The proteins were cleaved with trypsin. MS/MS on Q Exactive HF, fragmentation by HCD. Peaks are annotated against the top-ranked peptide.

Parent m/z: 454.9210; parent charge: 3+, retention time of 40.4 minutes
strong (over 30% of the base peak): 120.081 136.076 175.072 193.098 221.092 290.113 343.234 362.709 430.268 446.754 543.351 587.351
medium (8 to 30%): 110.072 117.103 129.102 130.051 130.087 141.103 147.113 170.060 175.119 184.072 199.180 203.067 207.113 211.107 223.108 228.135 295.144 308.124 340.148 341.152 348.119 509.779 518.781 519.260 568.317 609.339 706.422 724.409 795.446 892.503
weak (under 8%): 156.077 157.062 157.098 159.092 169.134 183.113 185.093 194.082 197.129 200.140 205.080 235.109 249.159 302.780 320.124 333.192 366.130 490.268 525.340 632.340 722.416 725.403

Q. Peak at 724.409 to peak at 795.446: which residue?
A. Peak-to-peak difference 71.037; matches alanine (A), residue mass 71.037.

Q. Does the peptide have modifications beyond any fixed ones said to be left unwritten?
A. No, there is none to report.

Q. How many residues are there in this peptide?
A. Peptide length = 13 residues.

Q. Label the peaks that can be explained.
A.
  110.072 immonium H
  175.119 y1
  200.140 a2
  211.107 b2-NH3
  228.135 b2
  362.709 y6^2
  446.754 y8^2
  490.268 y9^2
  509.779 y10-H2O^2
  518.781 y10^2
  587.351 y5
  632.340 y12^2
  724.409 y6
  795.446 y7
  892.503 y8

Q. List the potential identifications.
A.
- VQVGSPAHGELLR (prob. 99%)
Likely co-fragmented peptide: DSYLSPVK/2 at m/z 454.74, with y1 147.113, b2 203.067, y3 343.234, b3 366.130, y4 430.268, y5 543.351